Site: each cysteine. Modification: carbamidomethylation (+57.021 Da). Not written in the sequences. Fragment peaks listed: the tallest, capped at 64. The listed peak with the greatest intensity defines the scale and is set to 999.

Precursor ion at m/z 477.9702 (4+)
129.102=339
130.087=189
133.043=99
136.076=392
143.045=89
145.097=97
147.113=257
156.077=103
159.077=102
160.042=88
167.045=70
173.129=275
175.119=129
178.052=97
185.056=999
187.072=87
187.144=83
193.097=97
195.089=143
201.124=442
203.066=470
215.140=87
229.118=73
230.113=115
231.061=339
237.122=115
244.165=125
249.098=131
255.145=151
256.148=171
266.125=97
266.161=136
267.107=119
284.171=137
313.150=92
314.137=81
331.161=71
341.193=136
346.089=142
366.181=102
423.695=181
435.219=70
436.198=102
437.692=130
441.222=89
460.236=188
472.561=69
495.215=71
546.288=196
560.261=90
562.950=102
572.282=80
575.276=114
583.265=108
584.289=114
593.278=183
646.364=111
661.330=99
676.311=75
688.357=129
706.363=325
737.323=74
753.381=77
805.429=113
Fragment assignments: 129.102 [y1-18] | 130.087 [y1-17] | 147.113 [y1] | 203.066 [a2] | 231.061 [b2] | 266.161 [y2-18] | 284.171 [y2] | 341.193 [y3] | 346.089 [b3] | 441.222 [y12(3+)] | 584.289 [y11-17(2+)] | 593.278 [y5] | 661.330 [y12(2+)] | 688.357 [y6-18] | 706.363 [y6] | 805.429 [y7]
Peptide: DDDLEHQGGHVLDHGHK (0.99)
Elemental formula: C79H117N27O29
Error: +0.3 ppm
Bond coverage: 9 of 16
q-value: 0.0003
Protein: Kininogen-1 (KNG1, P01042)
Location: 480-496
Species: Homo sapiens
Specificity: one end was not made by the enzyme
Order not shown by the fragments: L4-E5, H6-H10, D13-H14

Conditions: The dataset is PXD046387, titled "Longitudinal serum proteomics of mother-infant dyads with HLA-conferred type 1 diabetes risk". The sample was prepared from Homo sapiens. Sample details: material: cord blood serum; clinical group: HLA-conferred type 1 diabetes risk; time: birth. Protein cleavage by trypsin. Acquisition details: instrument Q Exactive HF, fragmentation HCD.